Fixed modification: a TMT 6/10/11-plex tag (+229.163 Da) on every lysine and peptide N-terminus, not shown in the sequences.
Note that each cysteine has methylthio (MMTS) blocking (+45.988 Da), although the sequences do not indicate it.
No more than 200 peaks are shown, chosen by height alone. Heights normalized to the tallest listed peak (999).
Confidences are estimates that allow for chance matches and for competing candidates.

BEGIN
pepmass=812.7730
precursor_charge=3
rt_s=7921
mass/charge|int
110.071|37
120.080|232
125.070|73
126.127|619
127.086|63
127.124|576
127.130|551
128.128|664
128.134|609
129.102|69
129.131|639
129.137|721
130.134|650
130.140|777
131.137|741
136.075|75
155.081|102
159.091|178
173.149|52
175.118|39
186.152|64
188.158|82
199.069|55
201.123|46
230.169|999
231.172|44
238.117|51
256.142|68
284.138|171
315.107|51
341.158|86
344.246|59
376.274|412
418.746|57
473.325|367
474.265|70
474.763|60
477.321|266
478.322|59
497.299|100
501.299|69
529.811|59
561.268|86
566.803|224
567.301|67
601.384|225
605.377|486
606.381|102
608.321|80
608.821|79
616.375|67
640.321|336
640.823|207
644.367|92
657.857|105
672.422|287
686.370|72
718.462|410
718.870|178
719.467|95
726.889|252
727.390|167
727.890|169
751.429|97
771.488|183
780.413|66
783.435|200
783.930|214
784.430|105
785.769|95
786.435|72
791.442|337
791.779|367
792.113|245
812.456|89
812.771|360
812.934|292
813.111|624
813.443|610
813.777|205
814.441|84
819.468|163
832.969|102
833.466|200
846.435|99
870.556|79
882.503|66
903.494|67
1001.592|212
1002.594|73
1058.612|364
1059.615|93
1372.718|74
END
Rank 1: RQFASQANM(+15.99)VGPWIQTK
Estimated confidence: 99%
Molecular formula: C103[13C]8H176N28[15N]2O29S
Theoretical neutral mass: 2435.3149 Da
Precursor error: -7.3 ppm
Matched intensity: 73%
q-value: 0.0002
Matched peaks: immonium F = 120.080; reporter = 126.127; reporter = 127.124; reporter = 127.130; reporter = 128.128; reporter = 128.134; reporter = 129.131; reporter = 129.137; reporter = 130.134; reporter = 130.140; reporter = 131.137; immonium W = 159.091; tag ion = 230.169; tag ion 13C = 231.172; internal GPW = 341.158; y(1) = 376.274; b(6)++ = 474.265; b(6)++ 13C = 474.763; y(2) = 477.321; y(2) 13C = 478.322; b(2)-NH3 = 497.299; y(6)++ = 501.299; y(7)++ = 529.811; b(8)++ = 566.803; b(8)++ 13C = 567.301; y(3) = 605.377; y(3) 13C = 606.381; b(9)++ = 640.321; b(9)++ 13C = 640.823; b(3)-NH3 = 644.367; y(4) = 718.462; y(4) 13C = 719.467; p-CH4SO+++ = 791.442; p-CH4SO+++ 13C = 791.779; p-CH4SO+++ 13C2 = 792.113; p+++ = 812.771; p+++ 13C = 813.111; p+++ 13C2 = 813.443; p+++ 13C3 = 813.777; b(5) = 819.468; y(6) = 1001.592; y(6) 13C = 1002.594; y(7) = 1058.612; y(7) 13C = 1059.615

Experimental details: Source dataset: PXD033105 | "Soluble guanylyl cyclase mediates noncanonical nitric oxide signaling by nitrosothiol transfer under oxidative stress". The study's record names Mus musculus and Rattus norvegicus. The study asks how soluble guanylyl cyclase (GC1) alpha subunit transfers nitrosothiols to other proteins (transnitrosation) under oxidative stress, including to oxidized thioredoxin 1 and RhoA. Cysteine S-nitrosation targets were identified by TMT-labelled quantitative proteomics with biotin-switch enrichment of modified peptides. Protease: trypsin. Data were collected on Q Exactive HF.